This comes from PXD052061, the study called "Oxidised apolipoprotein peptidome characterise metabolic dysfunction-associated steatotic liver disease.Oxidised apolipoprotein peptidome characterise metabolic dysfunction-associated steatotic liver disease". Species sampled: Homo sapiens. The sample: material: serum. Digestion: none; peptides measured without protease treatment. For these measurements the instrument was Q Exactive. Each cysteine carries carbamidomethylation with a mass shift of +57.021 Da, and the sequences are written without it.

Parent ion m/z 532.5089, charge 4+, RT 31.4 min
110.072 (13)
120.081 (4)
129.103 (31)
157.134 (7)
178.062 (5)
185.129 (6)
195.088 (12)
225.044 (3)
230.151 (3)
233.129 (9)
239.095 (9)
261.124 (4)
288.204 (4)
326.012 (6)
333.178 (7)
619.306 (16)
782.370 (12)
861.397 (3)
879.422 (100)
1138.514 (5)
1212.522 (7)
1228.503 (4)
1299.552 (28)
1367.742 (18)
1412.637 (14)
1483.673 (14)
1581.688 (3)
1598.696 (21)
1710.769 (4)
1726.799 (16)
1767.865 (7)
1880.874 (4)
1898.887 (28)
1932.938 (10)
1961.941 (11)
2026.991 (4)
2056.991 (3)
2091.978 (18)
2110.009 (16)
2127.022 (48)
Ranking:
#1 GHGLGHGHEQQHGLGHGHKF (60%)
Peak annotations:
110.072 (13) (Imm-H)
120.081 (4) (Imm-F)
129.103 (31) (?)
157.134 (7) (?)
178.062 (5) (?)
185.129 (6) (?)
195.088 (12) (b2)
225.044 (3) (?)
230.151 (3) (?)
233.129 (9) (?)
239.095 (9) (?)
261.124 (4) (?)
288.204 (4) (?)
326.012 (6) (?)
333.178 (7) (?)
619.306 (16) (?)
782.370 (12) (?)
861.397 (3) (?)
879.422 (100) (?)
1138.514 (5) (b11)
1212.522 (7) (?)
1228.503 (4) (?)
1299.552 (28) (?)
1367.742 (18) (?)
1412.637 (14) (?)
1483.673 (14) (?)
1581.688 (3) (?)
1598.696 (21) (?)
1710.769 (4) (?)
1726.799 (16) (?)
1767.865 (7) (?)
1880.874 (4) (?)
1898.887 (28) (?)
1932.938 (10) (y18)
1961.941 (11) (b19)
2026.991 (4) (?)
2056.991 (3) (?)
2091.978 (18) (?)
2110.009 (16) (?)
2127.022 (48) (prec)